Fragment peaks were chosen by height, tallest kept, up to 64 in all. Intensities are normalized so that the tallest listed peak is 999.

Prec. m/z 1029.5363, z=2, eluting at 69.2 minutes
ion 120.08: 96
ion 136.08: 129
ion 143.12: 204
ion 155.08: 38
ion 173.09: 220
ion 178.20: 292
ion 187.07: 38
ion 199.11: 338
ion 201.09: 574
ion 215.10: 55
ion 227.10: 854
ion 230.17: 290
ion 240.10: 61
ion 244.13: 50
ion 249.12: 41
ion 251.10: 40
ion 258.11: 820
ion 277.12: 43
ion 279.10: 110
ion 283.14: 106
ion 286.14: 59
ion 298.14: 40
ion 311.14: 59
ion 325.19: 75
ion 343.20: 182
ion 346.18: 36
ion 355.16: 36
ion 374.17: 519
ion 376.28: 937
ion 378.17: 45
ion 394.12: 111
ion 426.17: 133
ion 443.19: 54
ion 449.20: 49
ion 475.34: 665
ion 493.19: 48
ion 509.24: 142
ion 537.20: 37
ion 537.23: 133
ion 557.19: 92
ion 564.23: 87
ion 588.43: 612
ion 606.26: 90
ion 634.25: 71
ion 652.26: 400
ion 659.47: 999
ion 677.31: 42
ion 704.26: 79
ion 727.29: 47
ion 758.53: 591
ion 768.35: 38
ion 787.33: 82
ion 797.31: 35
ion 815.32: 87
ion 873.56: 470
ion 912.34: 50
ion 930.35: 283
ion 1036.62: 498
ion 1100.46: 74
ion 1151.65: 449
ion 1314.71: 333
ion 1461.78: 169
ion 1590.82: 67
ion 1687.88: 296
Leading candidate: AEGIPEFYDYDVALVK(tmt)
Match probability: 99%
Calculated monoisotopic mass: 2057.0560 Da
Observed mass: 2057.058 Da
Ion assignments:
120.08,immonium F
136.08,immonium Y
173.09,a2+
187.07,internal EG
199.11,internal PE-CO
201.09,b2+
215.10,internal DV
227.10,internal PE
230.17,intact tag
240.10,b3-H2O+
249.12,internal EF-CO
251.10,internal YD-CO
258.11,b3+
277.12,internal EF
279.10,internal YD
283.14,internal FY-CO
286.14,internal DVA
311.14,internal FY
374.17,internal PEF
376.28,y1+
378.17,internal YDV
394.12,internal DYD
426.17,internal FYD
449.20,internal YDVA
475.34,y2+
493.19,internal DYDV
537.23,internal PEFY
557.19,internal YDYD
588.43,y3+
652.26,internal PEFYD
659.47,y4+
758.53,y5+
815.32,internal PEFYDY
873.56,y6+
1036.62,y7+
1151.65,y8+
1314.71,y9+
1461.78,y10+
1590.82,y11+
1687.88,y12+

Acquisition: Species sampled: Mus musculus. Peptides were generated by digestion with trypsin. MS/MS on Orbitrap Fusion Lumos, fragmentation by HCD.